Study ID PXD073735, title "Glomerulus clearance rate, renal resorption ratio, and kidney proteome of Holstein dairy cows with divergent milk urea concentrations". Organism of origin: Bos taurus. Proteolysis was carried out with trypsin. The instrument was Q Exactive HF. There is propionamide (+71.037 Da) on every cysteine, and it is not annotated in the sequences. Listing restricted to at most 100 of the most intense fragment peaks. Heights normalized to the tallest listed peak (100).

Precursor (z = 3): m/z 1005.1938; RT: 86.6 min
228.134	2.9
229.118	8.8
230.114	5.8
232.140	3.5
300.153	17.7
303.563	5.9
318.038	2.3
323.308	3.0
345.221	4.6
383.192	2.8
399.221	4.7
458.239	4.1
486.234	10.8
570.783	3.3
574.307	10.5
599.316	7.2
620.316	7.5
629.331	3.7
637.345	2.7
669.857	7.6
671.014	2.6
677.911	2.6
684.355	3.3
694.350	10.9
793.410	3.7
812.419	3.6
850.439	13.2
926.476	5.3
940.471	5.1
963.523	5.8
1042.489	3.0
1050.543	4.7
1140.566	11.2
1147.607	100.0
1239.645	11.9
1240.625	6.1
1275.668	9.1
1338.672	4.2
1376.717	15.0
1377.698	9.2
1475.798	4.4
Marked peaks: y(2) = 232.14, y(3) = 345.22, y(6) = 694.35, y(8) = 850.44, y(9) = 963.52, y(11) = 1147.61, y(11)++ = 574.31, y(12) = 1275.67, y(13) = 1376.72, b(2) = 229.12, b(3) = 300.15, b(4) = 486.23, b(5) = 599.32, b(8) = 926.48, b(10) = 1140.57, b(11) = 1239.65, y(12)-H2O++ = 629.33, a(4) = 458.24, internal-TQ = 230.11, internal-VVAE = 399.22
Proposed sequence: DLAWLQQADVVVAEVTQPSLGVGYELGR 99%
Mods: none; Explained intensity: 74%; Bond coverage: 15 of 27; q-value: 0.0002; Protein match: 2'-deoxynucleoside 5'-phosphate N-hydrolase 1 (DNPH1, E1BM28); Protein positions: 74-101; Neutral mass: 3012.560 Da; Residues whose order the peaks leave open: D1-L2, Q6-A8, D9-V10, V12-V15, P18-S19, G21-V22, G23-E25, G27-R28